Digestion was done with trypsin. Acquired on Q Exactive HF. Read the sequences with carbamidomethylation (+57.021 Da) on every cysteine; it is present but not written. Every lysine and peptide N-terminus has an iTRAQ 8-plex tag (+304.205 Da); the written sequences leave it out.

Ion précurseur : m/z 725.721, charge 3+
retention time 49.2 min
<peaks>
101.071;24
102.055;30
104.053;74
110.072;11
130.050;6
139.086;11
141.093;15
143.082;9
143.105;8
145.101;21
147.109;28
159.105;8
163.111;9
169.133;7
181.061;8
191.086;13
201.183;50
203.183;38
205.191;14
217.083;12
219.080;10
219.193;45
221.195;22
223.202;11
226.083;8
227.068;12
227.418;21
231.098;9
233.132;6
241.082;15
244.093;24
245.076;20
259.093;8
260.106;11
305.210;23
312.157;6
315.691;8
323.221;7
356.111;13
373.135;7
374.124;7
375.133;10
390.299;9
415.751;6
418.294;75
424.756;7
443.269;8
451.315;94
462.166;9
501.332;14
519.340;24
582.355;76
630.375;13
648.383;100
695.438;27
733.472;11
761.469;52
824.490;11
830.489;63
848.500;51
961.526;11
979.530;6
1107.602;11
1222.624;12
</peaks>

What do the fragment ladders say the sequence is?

Neutral precursor mass: 2174.141 Da, from m/z 725.721 at charge 3+.

The y-ion series, read from the C-terminus, with a start of 19.018 (water plus a proton):
y1 451.315: +432.297 = K(+304.21)
y2 582.355: +131.040 = M
y3 695.438: +113.083 = L/I
y4 824.490: +129.052 = E
What remains between the final y ion and the whole peptide (MH+)? 1350.66 = an open gap

b series from the N-terminal end, starting value H+ (1.007):
b1 418.294: +417.287 = L/I with the terminal +304.21
b2 519.340: +101.046 = T
b3 648.383: +129.043 = E
b4 761.469: +113.086 = L/I
b5 848.500: +87.031 = S
b6 979.530: +131.030 = M
b7 1107.602: +128.072 = Q
b8 1222.624: +115.022 = D

The complement of y 824.490 lies 129.04 from b 1222.624: E

Match: LTELSMQDEELMK, calculated mass 2174.142 Da. Caveat: nothing in these steps tells L from I.

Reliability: 0.99
Assignments: 101.071: imm(Q); 102.055: imm(E); 104.053: imm(M); 191.086: internal SM-28; 217.083: internal DE-28; 219.080: internal SM; 231.098: internal TE; 241.082: internal EE-18; 244.093: internal QD; 245.076: internal DE; 259.093: internal EE; 260.106: internal MQ; 305.210: whole tag; 373.135: internal QDE; 375.133: internal MQD; 390.299: a1; 418.294: b1; 451.315: y1; 462.166: internal SMQD; 501.332: b2-18; 519.340: b2; 582.355: y2; 630.375: b3-18; 648.383: b3; 695.438: y3; 733.472: a4; 761.469: b4; 824.490: y4; 830.489: b5-18; 848.500: b5; 961.526: b6-18; 979.530: b6; 1107.602: b7; 1222.624: b8